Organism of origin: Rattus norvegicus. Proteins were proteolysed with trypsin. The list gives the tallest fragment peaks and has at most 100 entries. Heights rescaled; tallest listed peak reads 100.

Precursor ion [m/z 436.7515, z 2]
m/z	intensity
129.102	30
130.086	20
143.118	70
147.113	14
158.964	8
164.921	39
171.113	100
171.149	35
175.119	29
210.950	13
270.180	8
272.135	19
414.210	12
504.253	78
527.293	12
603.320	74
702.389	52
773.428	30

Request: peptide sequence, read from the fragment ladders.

The precursor ion at m/z 436.7515 carries charge 2+, so its neutral mass is 871.488 Da.

y ladder (C-terminus first), start = water + proton (19.018):
y1 175.119: +156.101 = R
y(n) 504.253: +329.134 = an unresolved gap
y(n) 603.320: +99.067 = V
y(n) 702.389: +99.069 = V
y(n) 773.428: +71.039 = A
Last y ion to whole peptide (MH+): 99.07 = V

We read the b series from the N-terminus, starting from a proton (1.007):
b2 171.113: +170.106 = a gap that may be A + V, or G + L/I (this step gives no order)
b3 270.180: +99.067 = V

That gives VAVV[gap 329.134]R; these steps do not settle the rest.

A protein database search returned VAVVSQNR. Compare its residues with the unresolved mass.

SQN weighs 329.134, for the gap of 329.134.
The peptide's calculated mass is 871.488 Da.

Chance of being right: 99%
Annotated peaks: 171.113 (b2) | 504.253 (y4) | 603.320 (y5) | 143.118 (a2) | 702.389 (y6) | 773.428 (y7) | 175.119 (y1) | 272.135 (y2-17) | 270.180 (b3)